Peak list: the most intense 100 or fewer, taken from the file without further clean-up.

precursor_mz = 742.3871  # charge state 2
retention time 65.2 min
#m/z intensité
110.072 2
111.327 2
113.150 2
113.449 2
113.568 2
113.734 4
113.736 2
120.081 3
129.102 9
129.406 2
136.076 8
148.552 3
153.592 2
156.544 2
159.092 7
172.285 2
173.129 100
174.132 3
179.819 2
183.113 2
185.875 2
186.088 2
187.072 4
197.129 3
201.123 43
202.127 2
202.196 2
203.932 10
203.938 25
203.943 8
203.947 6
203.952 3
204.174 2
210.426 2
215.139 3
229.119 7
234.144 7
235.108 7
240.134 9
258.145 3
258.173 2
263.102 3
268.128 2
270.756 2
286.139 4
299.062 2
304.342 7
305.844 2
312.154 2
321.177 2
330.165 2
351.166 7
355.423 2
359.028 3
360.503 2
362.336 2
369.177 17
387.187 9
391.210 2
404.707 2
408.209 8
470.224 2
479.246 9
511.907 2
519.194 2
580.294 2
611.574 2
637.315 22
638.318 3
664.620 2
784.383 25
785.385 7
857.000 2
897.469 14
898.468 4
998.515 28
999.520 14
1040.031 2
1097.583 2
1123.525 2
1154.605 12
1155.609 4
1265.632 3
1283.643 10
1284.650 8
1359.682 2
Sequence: TVEGVTLFGTASSSK
ID confidence: firm
Theoretical neutral mass: 1482.7566 Da | Explained intensity: 72% | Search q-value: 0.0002 | Neutral mass: 1482.760 Da
Annotation: y2 234.144; y3 321.177; y4 408.209; y5 479.246; y6 580.294; y7 637.315; y8 784.383; y9 897.469; y10 998.515; y11 1097.583; y12 1154.605; y13 1283.643; b2 201.123; b3 330.165; b4 387.187; y1-H2O 129.102; y13-H2O 1265.632; b2-H2O 183.113; b3-H2O 312.154; b4-H2O 369.177; a2 173.129; internal EG 187.072; internal TL-H2O 197.129; internal TL 215.139; internal VE 229.119; internal GVT-H2O 240.134; internal GVT 258.145; internal VEG-H2O 268.128; internal VEG 286.139; imm. F 120.081; a2+i 174.132; b2+i 202.127; y7+i 638.318; y8+i 785.385; y9+i 898.468; y10+i 999.520; y12+i 1155.609; y13+i 1284.650

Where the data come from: enzyme=trypsin. The experiment used Q Exactive as its mass spectrometer.